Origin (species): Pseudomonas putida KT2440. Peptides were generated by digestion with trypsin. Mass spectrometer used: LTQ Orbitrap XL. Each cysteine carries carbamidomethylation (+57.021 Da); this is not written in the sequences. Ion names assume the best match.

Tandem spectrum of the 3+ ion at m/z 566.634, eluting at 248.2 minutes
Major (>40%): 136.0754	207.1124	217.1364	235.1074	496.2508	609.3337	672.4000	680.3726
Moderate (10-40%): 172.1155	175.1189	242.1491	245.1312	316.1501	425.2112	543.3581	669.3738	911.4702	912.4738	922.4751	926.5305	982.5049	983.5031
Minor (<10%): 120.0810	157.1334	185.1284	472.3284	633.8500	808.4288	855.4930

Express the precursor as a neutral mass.
First m/z − 1.00728, then × 3: 1696.880 Da.

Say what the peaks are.
y1 +R = 175.1189 | y3 +YS = 425.2112 | y4 +A = 496.2508 | y5 +L = 609.3337 | y6 +A = 680.3726 | y7 +Q = 808.4288 | y8 +N = 922.4751 | b2 +AY = 235.1074 | a2 = 207.1124 | internal AL-28 = 157.1334 | internal AL = 185.1284 | internal LSD = 316.1501 | imm. Y = 136.0754

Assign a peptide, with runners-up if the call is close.
  AYLSDLLNQALAYSR | very high
Likely co-fragmented peptide: TLRLELEAVEALLAR, charge 3, m/z 566.34; its peaks: y5 = 543.3581 | y6 = 672.4000 | b7 = 855.4930 | b8 = 926.5305